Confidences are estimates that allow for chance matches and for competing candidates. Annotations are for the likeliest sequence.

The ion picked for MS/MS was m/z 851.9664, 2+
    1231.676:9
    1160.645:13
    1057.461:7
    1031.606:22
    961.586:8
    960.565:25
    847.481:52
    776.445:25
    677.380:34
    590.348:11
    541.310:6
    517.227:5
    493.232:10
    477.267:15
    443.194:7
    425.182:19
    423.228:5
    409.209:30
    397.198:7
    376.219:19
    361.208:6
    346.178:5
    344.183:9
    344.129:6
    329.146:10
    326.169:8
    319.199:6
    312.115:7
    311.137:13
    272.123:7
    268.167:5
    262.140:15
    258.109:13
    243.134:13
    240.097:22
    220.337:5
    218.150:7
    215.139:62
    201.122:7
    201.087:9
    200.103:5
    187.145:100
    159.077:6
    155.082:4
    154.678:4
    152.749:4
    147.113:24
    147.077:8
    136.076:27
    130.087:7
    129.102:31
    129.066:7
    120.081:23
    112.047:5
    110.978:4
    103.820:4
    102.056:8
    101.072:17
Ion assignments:
147.113 → y1
218.150 → y2
319.199 → y3
376.219 → y4
477.267 → y5
590.348 → y6
677.380 → y7
776.445 → y8
847.481 → y9
960.565 → y10
1031.606 → y11
1160.645 → y12
1231.676 → y13
215.139 → b2
344.183 → b3
129.102 → y1-H2O
130.087 → y1-NH3
201.122 → y2-NH3
326.169 → b3-H2O
187.145 → a2
159.077 → TG internal
200.103 → QA internal
201.087 → AE internal
240.097 → EQ-H2O internal
243.134 → LE internal
258.109 → EQ internal
272.123 → AEA internal
311.137 → EQA-H2O internal
329.146 → EQA internal
101.072 → imm(Q)
102.056 → imm(E)
Possible identities: {"TLEQAEALAVSLTGTAK": "very high, 99%"}
Mods: none; Calculated monoisotopic mass: 1701.9149 Da; Mass error: +2.0 ppm; Matched intensity: 71%; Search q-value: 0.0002; Source protein: thymidine phosphorylase (pdp, S6A0K3); Location: 215-231; Order not shown by the fragments: T1-L2

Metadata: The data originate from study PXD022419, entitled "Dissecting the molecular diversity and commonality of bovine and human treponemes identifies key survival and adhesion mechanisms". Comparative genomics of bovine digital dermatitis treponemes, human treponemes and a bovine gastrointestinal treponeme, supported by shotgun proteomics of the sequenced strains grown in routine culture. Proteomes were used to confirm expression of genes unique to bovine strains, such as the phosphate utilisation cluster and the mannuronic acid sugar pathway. Experimental condition: organism: Treponema pedis; material: cell pellet. The digest was prepared with trypsin. Measurements were performed with Q Exactive as the instrument.